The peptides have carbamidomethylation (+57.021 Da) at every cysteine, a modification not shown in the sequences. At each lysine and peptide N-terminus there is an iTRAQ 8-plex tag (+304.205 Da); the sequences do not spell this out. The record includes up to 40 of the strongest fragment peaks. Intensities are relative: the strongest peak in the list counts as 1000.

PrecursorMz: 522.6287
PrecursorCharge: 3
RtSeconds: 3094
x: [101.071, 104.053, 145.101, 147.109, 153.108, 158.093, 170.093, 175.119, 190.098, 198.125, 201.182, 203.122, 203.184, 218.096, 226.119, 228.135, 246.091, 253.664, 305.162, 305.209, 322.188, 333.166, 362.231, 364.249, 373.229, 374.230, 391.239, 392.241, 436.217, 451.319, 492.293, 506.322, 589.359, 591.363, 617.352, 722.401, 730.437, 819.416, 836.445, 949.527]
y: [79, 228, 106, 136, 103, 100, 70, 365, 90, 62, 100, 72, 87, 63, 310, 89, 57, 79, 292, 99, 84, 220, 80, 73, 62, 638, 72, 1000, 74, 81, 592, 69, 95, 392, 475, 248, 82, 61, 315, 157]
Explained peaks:
* 101.07 = imm. Q
* 104.05 = imm. M
* 158.09 = y1-NH3
* 175.12 = y1
* 198.13 = internal PQ-CO
* 218.10 = internal NM-CO
* 226.12 = internal PQ
* 228.14 = internal LN
* 246.09 = internal NM
* 305.16 = y2-NH3
* 322.19 = y2
* 364.25 = a1
* 392.24 = b1
* 492.29 = y4
* 589.36 = a3
* 591.36 = y5
* 617.35 = b3
* 722.40 = y6
* 730.44 = b4
* 819.42 = y7-NH3
* 836.45 = y7
* 949.53 = y8
Ranked matches:
1. SPQLNMVGLFR (high)
Modified residues: only the fixed ones
Molecular formula: C63[13C]7H116N19[15N]O18S
Monoisotopic mass: 1564.8702 Da
Mass error: -3.8 ppm
Matched intensity: 70%
Backbone bonds with an ion: 8 of 10
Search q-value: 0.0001
Neutral mass: 1564.864 Da
Order not fixed by the main ion series: P2-Q3, G8-L9

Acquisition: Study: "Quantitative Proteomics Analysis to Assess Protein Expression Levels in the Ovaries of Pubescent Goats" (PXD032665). The biological source of the sample is Capra hircus. Experimental condition: strain: Anhui white goat; material: ovary; itraq mix: prepubertal and pubertal ovaries. Protease used: trypsin. Acquisition instrument: Q Exactive HF.